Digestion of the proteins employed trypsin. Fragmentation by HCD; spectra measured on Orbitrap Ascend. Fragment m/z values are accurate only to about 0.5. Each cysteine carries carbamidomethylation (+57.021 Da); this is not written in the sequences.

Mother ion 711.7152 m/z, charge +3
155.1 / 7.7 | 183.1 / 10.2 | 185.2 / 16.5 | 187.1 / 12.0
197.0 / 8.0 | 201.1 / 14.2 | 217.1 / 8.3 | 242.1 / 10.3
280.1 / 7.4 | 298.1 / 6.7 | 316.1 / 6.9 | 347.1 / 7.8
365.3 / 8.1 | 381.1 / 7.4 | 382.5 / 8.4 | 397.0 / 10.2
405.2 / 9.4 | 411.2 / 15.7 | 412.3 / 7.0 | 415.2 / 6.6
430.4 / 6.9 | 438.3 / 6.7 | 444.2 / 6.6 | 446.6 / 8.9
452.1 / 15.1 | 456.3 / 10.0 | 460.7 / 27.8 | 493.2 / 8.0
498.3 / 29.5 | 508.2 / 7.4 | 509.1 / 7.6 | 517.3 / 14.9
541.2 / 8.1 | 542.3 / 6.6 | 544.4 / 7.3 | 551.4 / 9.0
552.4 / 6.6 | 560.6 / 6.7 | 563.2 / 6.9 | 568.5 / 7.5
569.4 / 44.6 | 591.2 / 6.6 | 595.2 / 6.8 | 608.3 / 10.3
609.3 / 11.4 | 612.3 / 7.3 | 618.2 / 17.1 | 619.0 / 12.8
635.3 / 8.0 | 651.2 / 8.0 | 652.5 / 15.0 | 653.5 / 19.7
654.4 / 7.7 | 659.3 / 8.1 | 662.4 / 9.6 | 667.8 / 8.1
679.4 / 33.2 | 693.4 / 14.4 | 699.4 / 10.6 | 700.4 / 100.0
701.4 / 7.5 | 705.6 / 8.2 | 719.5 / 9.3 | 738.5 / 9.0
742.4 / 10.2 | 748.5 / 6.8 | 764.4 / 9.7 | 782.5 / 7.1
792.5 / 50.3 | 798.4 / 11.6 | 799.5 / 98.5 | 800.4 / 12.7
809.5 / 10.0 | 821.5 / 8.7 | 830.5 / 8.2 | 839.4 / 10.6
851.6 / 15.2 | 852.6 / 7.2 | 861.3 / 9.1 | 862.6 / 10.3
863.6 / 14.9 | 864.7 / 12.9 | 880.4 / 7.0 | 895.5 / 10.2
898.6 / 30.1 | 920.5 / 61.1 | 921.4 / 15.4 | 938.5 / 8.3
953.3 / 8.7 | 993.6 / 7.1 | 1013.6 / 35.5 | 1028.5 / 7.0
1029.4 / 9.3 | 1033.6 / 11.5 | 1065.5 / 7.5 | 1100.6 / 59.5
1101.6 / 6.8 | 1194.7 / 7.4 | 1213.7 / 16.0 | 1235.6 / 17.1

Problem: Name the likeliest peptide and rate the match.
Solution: VQHQDALQISDVVMASLLR[Label:13C(6)15N(4)]
Est. probability: 99%

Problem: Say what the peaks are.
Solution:
- 183.1: b3 2+
- 185.2: y1
- 298.1: y2
- 347.1: b3-H2O
- 365.3: b3
- 411.2: y3
- 460.7: b8 2+
- 498.3: y4
- 517.3: b9 2+
- 569.4: y5
- 591.2: b5-NH3
- 608.3: b5
- 618.2: b11 2+
- 662.4: y12-H2O 2+ or b6-NH3
- 667.8: b12 2+
- 679.4: b6
- 700.4: y6
- 701.4: y6 isotope
- 782.5: y7-NH3
- 792.5: b7
- 799.5: y7
- 800.4: y7 isotope
- 809.5: b15-H2O 2+
- 898.6: y8
- 920.5: b8
- 921.4: b8 isotope
- 1013.6: y9
- 1033.6: b9
- 1100.6: y10
- 1101.6: y10 isotope
- 1213.7: y11
- 1235.6: b11